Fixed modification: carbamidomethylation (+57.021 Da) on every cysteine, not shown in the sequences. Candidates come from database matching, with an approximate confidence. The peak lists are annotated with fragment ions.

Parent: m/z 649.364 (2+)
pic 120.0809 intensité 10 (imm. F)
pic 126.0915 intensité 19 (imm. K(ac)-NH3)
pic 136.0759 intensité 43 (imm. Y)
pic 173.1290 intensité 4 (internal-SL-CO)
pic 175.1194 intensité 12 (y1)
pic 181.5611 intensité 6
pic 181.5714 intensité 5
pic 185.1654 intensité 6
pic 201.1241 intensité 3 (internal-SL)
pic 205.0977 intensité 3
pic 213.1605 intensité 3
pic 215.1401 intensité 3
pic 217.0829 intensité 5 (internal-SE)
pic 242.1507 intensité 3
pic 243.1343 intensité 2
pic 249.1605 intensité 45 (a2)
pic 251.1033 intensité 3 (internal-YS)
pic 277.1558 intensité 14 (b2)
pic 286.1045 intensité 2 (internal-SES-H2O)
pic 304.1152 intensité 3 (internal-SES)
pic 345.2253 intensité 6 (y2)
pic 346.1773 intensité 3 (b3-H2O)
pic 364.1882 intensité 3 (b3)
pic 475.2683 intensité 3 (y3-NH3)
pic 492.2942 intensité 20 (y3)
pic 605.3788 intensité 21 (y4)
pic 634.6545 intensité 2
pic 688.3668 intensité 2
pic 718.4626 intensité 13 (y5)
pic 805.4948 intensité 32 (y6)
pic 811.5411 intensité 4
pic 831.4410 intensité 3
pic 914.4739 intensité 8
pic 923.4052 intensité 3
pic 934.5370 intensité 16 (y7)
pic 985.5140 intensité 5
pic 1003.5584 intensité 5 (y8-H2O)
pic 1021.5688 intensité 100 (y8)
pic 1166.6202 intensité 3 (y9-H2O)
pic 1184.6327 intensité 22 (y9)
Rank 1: IYSESLLFK[+42.0106]R
Confidence in the match: very strong
Also possible: n/a
Mods: acetylation on K9
Intensity explained: 88%
Bond coverage: 9 of 9
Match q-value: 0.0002
Source protein: Trafficking protein particle complex subunit 31 (TRS31, Q03337)
Location: 45-54
Species: Saccharomyces cerevisiae
Observed mass: 1296.713 Da
Order not shown by the fragments: none

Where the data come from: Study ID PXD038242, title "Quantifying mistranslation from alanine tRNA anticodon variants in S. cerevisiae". Source species: Saccharomyces cerevisiae. Experimental condition: material: cells; medium: medium lacking leucine and uracil. The protease used was trypsin. For these measurements the instrument was Orbitrap Eclipse and fragmentation was done by HCD.